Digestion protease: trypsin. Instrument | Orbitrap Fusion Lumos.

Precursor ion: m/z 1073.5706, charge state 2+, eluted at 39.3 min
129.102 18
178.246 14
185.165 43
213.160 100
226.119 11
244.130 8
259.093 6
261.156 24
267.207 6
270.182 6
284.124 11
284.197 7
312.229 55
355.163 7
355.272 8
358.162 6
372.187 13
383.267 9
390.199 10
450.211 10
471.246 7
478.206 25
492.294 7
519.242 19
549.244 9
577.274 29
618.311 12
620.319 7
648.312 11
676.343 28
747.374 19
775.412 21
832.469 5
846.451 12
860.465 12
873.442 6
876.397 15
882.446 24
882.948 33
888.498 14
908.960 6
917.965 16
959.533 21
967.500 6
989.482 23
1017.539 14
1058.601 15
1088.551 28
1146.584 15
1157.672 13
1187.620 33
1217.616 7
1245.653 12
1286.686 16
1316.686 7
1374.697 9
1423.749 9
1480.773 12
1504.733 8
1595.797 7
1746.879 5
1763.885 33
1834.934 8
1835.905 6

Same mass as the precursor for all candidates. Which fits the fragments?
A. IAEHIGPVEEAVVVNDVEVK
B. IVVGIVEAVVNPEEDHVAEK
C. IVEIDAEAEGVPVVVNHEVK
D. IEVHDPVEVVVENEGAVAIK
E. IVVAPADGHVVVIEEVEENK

The answer is E. The b and y ion matches total 2 for A, 5 for B, 3 for C, 0 for D and 24 for E.

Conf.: 0.99
Fragment assignments: y(2) (261.156), y(3) (390.199), y(4) (519.242), y(5) (618.311), y(7) (876.397), y(8) (989.482), y(9) (1088.551), y(10) (1187.620), y(11) (1286.686), y(12) (1423.749), y(13) (1480.773), y(14) (1595.797), y(16) (1763.885), y(16)++ (882.446), y(17) (1834.934), y(17)++ (917.965), y(18)++ (967.500), b(2) (213.160), b(3) (312.229), b(4) (383.267), b(9) (860.465), b(10) (959.533), b(11) (1058.601), b(12) (1157.672), y(1)-H2O (129.102), y(2)-NH3 (244.130), y(3)-H2O (372.187), y(16)-H2O++ (873.442), y(17)-H2O++ (908.960), a(2) (185.165), a(4) (355.272), a(9) (832.469), int(EE) (259.093), int(VVA) (270.182), int(PAD) (284.124), int(APAD) (355.163), int(EEV) (358.162), int(VIEE) (471.246), int(PADGH) (478.206), int(PADGHV) (577.274), y(16)++ iso1 (882.948)